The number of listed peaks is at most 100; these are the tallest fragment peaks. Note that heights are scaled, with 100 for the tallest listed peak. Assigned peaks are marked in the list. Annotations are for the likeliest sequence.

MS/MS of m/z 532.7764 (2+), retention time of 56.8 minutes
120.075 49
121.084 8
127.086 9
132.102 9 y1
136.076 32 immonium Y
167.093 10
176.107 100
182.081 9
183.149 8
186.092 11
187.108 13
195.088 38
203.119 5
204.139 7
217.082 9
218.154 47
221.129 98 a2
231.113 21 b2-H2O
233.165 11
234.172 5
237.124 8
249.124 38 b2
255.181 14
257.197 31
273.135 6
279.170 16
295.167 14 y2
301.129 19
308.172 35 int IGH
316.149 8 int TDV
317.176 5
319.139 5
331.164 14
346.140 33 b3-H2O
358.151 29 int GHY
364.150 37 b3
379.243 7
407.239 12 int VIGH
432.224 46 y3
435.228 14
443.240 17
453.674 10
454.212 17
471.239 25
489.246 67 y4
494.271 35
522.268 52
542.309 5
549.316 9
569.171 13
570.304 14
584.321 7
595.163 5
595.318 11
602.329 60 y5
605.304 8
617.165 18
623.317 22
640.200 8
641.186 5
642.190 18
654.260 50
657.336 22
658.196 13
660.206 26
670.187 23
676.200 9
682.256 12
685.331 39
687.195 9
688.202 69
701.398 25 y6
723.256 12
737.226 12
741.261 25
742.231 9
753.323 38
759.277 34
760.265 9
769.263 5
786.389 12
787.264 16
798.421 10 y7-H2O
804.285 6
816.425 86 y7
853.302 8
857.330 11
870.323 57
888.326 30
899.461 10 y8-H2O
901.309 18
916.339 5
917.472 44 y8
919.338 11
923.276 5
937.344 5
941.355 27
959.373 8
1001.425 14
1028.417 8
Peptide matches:
  FTDVIGHYI [99%]
Molecular formula: C51H73N11O14
Calculated monoisotopic mass: 1063.5338 Da
Error: +4.1 ppm
Share of listed intensity explained: 33%
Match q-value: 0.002
Protein match: Mitochondrial ubiquitin ligase activator of NFKB 1 (MUL1, Q969V5)
Position in protein: 166-174
Neutral mass: 1063.538 Da

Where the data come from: Sample species: Homo sapiens. Experimental condition: strain: C1R.B*35:01; material: B-lymphoblastoid cells; genotype: transfected with HLA-B*35:01; treatment: uninfected; extract: HLA class I peptides immunopurified with W6/32 antibody; fraction: pool 7. Was there a digestion step? No, the peptides were measured without protease treatment. Instrument of acquisition: Q Exactive.